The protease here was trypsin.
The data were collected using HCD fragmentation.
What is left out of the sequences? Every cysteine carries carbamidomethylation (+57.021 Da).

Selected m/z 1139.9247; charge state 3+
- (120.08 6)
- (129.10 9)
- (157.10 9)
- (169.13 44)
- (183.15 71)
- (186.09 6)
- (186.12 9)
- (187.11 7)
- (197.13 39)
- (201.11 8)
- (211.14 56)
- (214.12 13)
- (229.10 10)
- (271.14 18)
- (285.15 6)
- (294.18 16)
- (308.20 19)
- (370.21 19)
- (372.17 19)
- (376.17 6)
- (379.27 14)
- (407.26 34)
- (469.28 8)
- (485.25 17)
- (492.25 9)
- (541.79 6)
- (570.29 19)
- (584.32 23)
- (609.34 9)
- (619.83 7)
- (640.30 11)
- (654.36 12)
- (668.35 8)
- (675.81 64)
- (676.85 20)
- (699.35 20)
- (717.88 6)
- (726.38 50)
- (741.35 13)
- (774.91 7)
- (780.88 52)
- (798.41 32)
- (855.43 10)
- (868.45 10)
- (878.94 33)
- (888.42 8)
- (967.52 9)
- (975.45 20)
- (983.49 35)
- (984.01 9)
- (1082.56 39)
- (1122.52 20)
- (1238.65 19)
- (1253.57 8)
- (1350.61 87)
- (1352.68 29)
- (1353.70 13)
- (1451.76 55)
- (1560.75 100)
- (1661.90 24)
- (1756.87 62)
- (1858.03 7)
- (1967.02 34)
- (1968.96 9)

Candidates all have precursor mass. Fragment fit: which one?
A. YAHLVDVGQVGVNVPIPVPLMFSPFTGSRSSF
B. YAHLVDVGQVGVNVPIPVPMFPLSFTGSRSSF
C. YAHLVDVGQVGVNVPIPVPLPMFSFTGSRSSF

C fits best. b and y ions with a match: 31 for A, 30 for B and 33 for C.

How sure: 0.99
Fragment ions:
* 640.30 = y6
* 741.35 = y7
* 888.42 = y8
* 975.45 = y9
* 1122.52 = y10
* 1253.57 = y11
* 1350.61 = y12
* 675.81 = y12^2
* 1560.75 = y14
* 780.88 = y14^2
* 1756.87 = y16
* 878.94 = y16^2
* 1967.02 = y18
* 984.01 = y18^2
* 372.17 = b3
* 485.25 = b4
* 584.32 = b5
* 699.35 = b6
* 798.41 = b7
* 855.43 = b8
* 983.49 = b9
* 492.25 = b9^2
* 1082.56 = b10
* 541.79 = b10^2
* 570.29 = b11^2
* 1238.65 = b12
* 619.83 = b12^2
* 676.85 = b13^2
* 1451.76 = b14
* 726.38 = b14^2
* 774.91 = b15^2
* 1661.90 = b16
* 1858.03 = b18
* 129.10 = internal-VG-CO
* 157.10 = internal-VG
* 169.13 = internal-VP-CO
* 183.15 = internal-PI-CO
* 186.09 = internal-GQ
* 186.12 = internal-VN-CO
* 197.13 = internal-VP
* 201.11 = internal-PM-CO
* 211.14 = internal-PI
* 214.12 = internal-VN
* 229.10 = internal-PM
* 271.14 = internal-GVN
* 285.15 = internal-VGQ
* 294.18 = internal-PVP
* 308.20 = internal-PIP
* 370.21 = internal-VGVN
* 376.17 = internal-PMF
* 407.26 = internal-VPIP
* 120.08 = immonium F